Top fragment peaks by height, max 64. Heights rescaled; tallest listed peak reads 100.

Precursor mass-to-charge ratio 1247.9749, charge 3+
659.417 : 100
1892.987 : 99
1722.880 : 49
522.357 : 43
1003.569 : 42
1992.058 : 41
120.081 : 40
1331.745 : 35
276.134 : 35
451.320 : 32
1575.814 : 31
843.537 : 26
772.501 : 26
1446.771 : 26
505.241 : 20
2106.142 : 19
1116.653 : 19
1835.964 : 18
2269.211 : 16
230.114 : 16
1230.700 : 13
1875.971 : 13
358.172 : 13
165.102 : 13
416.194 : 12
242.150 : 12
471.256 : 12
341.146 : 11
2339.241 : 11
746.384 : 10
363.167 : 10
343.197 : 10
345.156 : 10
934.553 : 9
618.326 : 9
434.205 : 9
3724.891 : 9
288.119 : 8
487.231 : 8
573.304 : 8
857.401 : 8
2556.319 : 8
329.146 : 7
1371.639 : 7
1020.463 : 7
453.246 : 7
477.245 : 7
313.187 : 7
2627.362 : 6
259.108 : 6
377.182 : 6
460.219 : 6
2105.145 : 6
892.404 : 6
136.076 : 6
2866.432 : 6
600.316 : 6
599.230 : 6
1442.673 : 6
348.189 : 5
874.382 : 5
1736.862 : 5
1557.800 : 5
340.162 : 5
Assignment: FQSAAIGALQEASEAYLVGLFEDTNLC[+57.0215]AIHAK[+304.2071]
Confidence in the match: 99%
PTMs: carbamidomethylation on C27 and a TMTpro tag on K32
Calculated monoisotopic mass: 3740.9045 Da
Mass error: -0.4 ppm
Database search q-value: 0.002
Observed mass: 3740.903 Da
Order taken from the database: F1-Q2, G7-A8, L9-E14, A15-Y16
Assigned peaks: {"120.081": "Imm-F", "136.076": "Imm-Y", "230.114": "internal-SAA", "242.150": "internal-LQ", "259.108": "b2-NH3", "276.134": "b2", "288.119": "internal-EAS", "313.187": "internal-ALQ", "329.146": "internal-QEA", "343.197": "internal-SAAI", "345.156": "b3-H2O", "348.189": "internal-AYL", "358.172": "internal-QSAA", "363.167": "b3", "416.194": "b4-H2O", "434.205": "b4", "451.320": "y1", "477.245": "a5", "487.231": "b5-H2O", "505.241": "b5", "522.357": "y2", "600.316": "b6-H2O", "618.326": "b6", "659.417": "y3", "746.384": "b8", "772.501": "y4", "843.537": "y5", "1003.569": "y6", "1116.653": "y7", "1230.700": "y8", "1331.745": "y9", "1446.771": "y10", "1557.800": "y11-H2O", "1575.814": "y11", "1722.880": "y12", "1835.964": "y13", "1875.971": "y14-NH3", "1892.987": "y14", "1992.058": "y15", "2105.145": "y16", "2339.241": "y18", "2866.432": "y23-NH3"}

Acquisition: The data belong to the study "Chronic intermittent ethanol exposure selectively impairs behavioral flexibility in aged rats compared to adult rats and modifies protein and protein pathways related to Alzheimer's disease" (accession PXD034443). Organism: Rattus norvegicus. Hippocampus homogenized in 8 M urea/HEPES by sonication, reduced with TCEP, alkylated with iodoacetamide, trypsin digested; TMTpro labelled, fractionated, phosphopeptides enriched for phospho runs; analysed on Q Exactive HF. Experimental condition: material: hippocampus; time: aged (70 weeks old at start); tmt mix: ethanol gavage and water gavage rats; fraction: 3. Digestion was done with trypsin. Instrument: Q Exactive HF.